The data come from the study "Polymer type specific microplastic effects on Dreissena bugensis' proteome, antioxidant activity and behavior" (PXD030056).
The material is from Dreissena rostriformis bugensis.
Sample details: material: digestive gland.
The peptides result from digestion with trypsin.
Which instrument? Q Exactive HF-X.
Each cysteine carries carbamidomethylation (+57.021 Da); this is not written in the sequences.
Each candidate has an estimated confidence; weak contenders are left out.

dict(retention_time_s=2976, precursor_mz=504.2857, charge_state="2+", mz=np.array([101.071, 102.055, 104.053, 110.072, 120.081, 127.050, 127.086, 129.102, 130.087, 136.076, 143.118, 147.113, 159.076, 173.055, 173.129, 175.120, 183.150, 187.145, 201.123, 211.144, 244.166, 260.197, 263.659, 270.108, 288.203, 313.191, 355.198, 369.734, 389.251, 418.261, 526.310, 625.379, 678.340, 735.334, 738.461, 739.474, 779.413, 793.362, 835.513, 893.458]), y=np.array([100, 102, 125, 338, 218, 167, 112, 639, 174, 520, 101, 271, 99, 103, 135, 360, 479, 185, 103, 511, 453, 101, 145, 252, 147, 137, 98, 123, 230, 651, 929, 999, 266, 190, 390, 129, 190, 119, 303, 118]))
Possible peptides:
- GDPLVHTLR, 99%
Mods: none; Precursor mass error: +0.9 ppm; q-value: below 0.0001; Observed mass: 1006.557 Da; Order not shown by the fragments: G1-D2
Ion assignments: {"y1": 175.120, "y2": 288.203, "y3": 389.251, "y4": 526.310, "y4++": 263.659, "y5": 625.379, "y5++": 313.191, "y6": 738.461, "y6++": 369.734, "y7": 835.513, "y7++": 418.261, "b2": 173.055, "b3": 270.108, "int(PL-CO)": 183.150, "int(PL)": 211.144, "H immonium": 110.072}